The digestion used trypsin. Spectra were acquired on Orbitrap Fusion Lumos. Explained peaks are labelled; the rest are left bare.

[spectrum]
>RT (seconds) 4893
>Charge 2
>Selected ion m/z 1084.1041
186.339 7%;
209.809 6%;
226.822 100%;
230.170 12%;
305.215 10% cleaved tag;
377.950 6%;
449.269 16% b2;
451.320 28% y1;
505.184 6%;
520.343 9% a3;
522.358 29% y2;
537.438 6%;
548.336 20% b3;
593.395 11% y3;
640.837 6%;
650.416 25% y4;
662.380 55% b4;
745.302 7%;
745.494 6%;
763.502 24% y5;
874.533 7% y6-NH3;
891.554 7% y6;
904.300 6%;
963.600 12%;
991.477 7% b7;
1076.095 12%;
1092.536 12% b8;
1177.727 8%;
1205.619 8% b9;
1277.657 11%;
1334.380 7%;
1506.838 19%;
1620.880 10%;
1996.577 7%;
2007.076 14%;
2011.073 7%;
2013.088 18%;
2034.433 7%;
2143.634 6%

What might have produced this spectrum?
(tmtpro)-GSVNPECTLAQLGAAK(tmtpro) - 99%

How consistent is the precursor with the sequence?
Error -1.3 ppm vs. calculated m/z 1084.1055.